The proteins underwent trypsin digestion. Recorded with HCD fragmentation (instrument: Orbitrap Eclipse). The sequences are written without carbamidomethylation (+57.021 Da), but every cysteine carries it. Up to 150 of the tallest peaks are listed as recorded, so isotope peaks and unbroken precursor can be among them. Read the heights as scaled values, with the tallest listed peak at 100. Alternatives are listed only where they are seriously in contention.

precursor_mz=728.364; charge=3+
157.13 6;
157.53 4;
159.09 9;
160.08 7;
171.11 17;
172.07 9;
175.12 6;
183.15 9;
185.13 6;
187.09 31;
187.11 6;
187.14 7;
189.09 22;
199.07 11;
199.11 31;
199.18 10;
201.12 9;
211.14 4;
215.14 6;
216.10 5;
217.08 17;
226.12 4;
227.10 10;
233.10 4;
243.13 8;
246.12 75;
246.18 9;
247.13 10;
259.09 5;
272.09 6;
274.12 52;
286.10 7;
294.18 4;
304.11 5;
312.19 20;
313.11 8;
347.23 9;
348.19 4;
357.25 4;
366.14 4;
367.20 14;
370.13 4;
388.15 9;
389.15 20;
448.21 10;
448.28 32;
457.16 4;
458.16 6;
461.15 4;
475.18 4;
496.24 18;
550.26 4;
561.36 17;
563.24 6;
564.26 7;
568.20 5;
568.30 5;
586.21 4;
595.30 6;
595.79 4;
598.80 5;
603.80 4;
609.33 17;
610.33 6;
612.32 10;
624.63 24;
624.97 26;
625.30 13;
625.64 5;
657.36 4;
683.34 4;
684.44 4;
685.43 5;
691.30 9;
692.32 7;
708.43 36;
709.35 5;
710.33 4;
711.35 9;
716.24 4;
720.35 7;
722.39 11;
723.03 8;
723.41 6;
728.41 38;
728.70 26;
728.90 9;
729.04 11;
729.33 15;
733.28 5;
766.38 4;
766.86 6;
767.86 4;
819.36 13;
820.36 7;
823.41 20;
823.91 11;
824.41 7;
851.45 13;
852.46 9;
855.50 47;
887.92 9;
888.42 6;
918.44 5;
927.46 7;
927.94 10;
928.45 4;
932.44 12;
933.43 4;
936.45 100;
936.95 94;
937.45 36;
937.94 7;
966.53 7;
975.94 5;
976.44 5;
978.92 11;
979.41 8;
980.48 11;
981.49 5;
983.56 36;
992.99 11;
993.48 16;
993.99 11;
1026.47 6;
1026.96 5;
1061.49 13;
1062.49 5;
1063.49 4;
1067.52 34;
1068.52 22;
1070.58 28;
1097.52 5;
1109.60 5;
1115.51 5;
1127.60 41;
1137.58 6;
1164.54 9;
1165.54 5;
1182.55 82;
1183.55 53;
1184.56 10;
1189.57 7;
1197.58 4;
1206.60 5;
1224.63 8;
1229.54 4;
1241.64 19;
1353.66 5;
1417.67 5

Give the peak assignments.
mz,ion
175.12,y1 +R
448.21,y4 +SGE
563.24,y5 +D
691.30,y6 +Q
819.36,y7 +Q
932.44,y8 +L
1061.49,y9 +E
1189.57,y10 +K
595.30,y10++
1417.67,y12 +LD
709.35,y12++
766.86,y13++ +D
823.41,y14++ +I
887.92,y15++ +E
936.45,y16++ +P
624.63,y16+++
992.99,y17++ +L
199.11,b2 +TP
312.19,b3 +L
766.38,b7
216.10,y4-NH3++
927.46,y16-H2O++
927.94,y16-NH3++
294.18,b3-H2O
171.11,a2
388.15,internal QDSG
568.30,internal PEIDL
595.79,y10++ isotope
624.97,y16+++ isotope
625.30,y16+++ 2nd isotope
625.64,y16+++ 3rd isotope
823.91,y14++ isotope
824.41,y14++ 2nd isotope
888.42,y15++ isotope
928.45,y16-NH3++ isotope
936.95,y16++ isotope
937.45,y16++ 2nd isotope
937.94,y16++ 3rd isotope
993.48,y17++ isotope
1062.49,y9 isotope
1063.49,y9 2nd isotope

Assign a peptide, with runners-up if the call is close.
  TPLPEIDLDKELQQDSGER (99%)
Another precursor seems to contribute: SWDSEEILEGYK, 2+, precursor 728.33. Ions: b2 274.12, y3 367.20, b3 389.15, y4 496.24, y5 609.33, y7 851.45, y9 1067.52, y10 1182.55